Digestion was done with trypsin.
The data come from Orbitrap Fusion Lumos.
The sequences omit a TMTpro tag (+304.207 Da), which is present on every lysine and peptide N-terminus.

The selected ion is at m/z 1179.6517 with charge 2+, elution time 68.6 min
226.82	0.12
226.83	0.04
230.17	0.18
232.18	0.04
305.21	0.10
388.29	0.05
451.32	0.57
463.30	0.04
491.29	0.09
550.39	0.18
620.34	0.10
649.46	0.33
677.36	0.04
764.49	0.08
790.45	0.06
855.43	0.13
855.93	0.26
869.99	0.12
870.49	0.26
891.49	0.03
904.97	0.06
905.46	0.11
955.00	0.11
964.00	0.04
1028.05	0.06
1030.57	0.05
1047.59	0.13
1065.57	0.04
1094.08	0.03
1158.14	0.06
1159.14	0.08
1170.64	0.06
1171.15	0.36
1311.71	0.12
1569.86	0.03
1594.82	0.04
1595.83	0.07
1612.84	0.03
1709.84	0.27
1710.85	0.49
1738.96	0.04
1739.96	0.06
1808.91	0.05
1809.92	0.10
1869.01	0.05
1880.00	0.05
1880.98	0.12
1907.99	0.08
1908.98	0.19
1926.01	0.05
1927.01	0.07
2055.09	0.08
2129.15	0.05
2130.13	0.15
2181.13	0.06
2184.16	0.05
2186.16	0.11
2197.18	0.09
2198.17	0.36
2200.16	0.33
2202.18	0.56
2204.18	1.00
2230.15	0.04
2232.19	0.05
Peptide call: WEGITRPYSAEDVVK
Certainty: 99%
Next best: none
Modified residues: only the fixed ones
Formula: C95[13C]14H170N22[15N]4O31
Intensity explained: 50%
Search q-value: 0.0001
Observed mass: 2357.289 Da
Residues whose order the peaks leave open: P7-E11
Labelled peaks:
305.21 → intact tag
451.32 → y1
463.30 → a1
491.29 → b1
550.39 → y2
620.34 → b2
649.46 → y3
677.36 → b3
764.49 → y4
790.45 → b4
855.43 → b12 2+
855.93 → b12 2+ M+1
869.99 → y13 2+
891.49 → b5
904.97 → b13 2+
905.46 → b13 2+ M+1
1030.57 → b6-NH3
1047.59 → b6
1170.64 → precursor-H2O 2+
1171.15 → precursor-NH3 2+
1311.71 → y9
1594.82 → b11
1595.83 → b11 M+1
1709.84 → b12
1710.85 → b12 M+1
1738.96 → y13
1739.96 → y13 M+1
1808.91 → b13
1809.92 → b13 M+1
1907.99 → b14
1908.98 → b14 M+1